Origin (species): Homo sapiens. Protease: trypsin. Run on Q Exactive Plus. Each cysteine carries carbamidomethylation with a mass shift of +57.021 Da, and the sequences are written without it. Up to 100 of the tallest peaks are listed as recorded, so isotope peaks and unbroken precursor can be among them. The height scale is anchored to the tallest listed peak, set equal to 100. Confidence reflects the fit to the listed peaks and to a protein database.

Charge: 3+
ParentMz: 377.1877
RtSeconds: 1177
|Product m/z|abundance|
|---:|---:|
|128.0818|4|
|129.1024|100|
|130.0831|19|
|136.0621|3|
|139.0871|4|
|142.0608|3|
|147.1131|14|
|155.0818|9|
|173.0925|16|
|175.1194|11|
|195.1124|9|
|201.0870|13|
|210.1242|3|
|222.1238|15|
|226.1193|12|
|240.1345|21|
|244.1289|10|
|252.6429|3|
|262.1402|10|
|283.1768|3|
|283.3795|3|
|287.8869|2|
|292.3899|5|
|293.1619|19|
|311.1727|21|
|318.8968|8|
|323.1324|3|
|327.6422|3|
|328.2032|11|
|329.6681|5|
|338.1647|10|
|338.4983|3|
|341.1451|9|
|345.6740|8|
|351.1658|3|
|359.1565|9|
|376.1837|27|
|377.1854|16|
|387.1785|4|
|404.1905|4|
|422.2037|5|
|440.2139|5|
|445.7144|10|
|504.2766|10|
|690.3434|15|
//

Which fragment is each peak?
129.10 y_1-H2O, 147.11 y_1, 222.12 b_2-H2O, 240.13 b_2, 244.13 y_2-H2O, 252.64 y_4^2+, 262.14 y_2, 283.18 a_3, 293.16 b_3-H2O, 311.17 b_3, 345.67 y_6^2+, 359.16 y_3-NH3, 377.19 precursor^3+, 422.20 b_4-H2O, 440.21 b_4, 445.71 y_8^2+, 504.28 y_4, 690.34 y_6

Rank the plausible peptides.
(pyro)-QKAEADKNDK, high